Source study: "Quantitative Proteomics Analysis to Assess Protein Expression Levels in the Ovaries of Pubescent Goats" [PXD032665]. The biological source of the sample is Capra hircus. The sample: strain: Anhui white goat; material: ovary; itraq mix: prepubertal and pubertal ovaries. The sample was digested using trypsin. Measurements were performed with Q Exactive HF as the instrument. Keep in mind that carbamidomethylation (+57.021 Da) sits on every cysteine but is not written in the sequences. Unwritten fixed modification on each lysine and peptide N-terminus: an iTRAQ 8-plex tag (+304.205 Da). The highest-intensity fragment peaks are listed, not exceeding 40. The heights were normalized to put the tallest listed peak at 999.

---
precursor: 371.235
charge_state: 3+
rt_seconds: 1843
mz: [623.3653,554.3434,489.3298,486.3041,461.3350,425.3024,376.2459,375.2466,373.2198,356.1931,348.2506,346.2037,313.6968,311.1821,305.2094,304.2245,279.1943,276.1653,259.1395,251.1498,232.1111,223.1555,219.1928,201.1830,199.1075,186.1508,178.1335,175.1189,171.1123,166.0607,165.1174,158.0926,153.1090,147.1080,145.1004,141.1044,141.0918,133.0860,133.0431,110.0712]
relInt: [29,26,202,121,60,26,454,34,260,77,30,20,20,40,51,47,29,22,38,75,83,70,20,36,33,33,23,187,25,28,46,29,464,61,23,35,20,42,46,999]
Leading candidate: ALHLPTR [0.95]
Mods: only the fixed ones
Elemental formula: C43[13C]7H86N15[15N]O12
Calculated mass: 1110.6816 Da
Bond coverage: 6 of 6
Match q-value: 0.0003
Order not shown by the fragments: none
Peaks accounted for: 110.07 = immonium H, 376.25 = b1, 373.22 = y3, 489.33 = b2, 175.12 = y1, 486.30 = y4, 356.19 = y3-17, 251.15 = internal LH, 223.16 = internal LH-28, 461.34 = a2, 305.21 = cleaved tag, 259.14 = y2-17, 199.11 = internal PT, 348.25 = a1, 158.09 = y1-17, 623.37 = y5, 171.11 = internal PT-28, 276.17 = y2, 313.70 = b3(2+)